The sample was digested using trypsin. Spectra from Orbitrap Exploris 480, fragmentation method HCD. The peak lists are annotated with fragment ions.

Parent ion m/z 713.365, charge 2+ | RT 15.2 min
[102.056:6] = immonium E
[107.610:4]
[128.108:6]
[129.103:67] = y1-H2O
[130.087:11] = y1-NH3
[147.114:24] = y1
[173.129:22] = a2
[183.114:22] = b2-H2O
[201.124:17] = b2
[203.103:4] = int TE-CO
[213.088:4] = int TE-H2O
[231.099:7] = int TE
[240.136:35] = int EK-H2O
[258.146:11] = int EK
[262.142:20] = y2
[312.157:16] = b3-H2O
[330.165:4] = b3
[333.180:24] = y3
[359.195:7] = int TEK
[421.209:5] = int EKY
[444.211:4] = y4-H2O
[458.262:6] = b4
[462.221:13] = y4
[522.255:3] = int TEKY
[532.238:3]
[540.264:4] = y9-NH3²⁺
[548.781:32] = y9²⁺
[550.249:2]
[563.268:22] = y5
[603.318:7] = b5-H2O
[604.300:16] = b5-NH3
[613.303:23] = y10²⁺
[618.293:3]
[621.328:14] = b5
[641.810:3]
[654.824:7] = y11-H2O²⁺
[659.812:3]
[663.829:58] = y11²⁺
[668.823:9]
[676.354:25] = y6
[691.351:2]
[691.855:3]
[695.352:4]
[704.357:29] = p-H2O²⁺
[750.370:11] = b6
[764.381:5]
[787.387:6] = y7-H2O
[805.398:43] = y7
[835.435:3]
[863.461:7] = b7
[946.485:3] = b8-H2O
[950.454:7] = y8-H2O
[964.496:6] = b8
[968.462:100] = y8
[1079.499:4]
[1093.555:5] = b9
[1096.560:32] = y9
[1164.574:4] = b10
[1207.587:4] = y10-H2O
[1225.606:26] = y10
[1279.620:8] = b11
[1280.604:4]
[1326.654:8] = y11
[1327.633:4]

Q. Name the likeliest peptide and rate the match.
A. VTEKYELTEADK (confident)